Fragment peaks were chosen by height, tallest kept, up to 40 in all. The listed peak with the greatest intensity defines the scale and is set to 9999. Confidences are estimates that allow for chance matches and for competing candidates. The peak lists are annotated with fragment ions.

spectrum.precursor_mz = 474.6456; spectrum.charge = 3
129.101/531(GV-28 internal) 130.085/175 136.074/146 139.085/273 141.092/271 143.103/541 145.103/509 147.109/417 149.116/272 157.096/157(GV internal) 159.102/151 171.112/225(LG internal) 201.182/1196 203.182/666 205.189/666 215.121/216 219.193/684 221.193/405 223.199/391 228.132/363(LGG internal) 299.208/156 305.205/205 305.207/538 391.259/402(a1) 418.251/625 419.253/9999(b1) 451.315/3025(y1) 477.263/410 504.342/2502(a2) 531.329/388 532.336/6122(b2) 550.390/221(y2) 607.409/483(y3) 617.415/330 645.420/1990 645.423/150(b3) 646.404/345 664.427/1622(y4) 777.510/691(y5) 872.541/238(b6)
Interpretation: (itraq8)-NIILGGVK(itraq8)
Confidence in the match: confident
Runners-up: none
Formula: C51[13C]14H116N16[15N]2O16
Intensity explained: 69%
Bond coverage: 7 of 7
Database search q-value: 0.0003
Order taken from the database: none

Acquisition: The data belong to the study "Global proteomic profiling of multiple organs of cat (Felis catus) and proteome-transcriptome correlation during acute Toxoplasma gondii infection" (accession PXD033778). Sample origin: Felis catus. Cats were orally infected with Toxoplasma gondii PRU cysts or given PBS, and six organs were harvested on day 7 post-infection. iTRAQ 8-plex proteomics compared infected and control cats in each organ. Recorded for this sample: time: 7 days post-infection. Digested with trypsin. Measurements were performed with TripleTOF 5600 as the instrument.